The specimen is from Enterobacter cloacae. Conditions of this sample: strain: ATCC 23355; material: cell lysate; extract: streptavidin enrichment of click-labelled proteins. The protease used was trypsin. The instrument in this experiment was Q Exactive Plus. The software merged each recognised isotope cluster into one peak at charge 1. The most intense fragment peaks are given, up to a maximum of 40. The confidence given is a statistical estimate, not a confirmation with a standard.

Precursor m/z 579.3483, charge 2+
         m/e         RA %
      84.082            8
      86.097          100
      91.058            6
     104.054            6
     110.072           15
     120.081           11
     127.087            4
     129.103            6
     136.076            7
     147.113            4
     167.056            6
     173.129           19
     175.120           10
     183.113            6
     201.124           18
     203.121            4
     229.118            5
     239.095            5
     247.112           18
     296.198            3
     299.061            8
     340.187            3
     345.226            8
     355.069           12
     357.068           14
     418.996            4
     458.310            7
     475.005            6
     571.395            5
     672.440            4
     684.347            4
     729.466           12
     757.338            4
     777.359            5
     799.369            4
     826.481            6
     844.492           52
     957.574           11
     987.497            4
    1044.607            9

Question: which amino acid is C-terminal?
Arginine (R).

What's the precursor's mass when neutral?
The m/z less the proton mass (1.00728), all multiplied by 2, is 1156.682 Da.

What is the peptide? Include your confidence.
{"LSLN[Deamidated]GTIIVAR": "confident, 99%"}

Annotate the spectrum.
86.10 (immonium L/I), 844.49 (y8), 173.13 (a2), 201.12 (b2), 729.47 (y7), 957.57 (y9), 175.12 (y1), 1044.61 (y10), 345.23 (y3), 458.31 (y4), 826.48 (y8-H2O), 183.11 (b2-H2O), 229.12 (LN[Deamidated] internal), 571.40 (y5), 672.44 (y6), 296.20 (b3-H2O)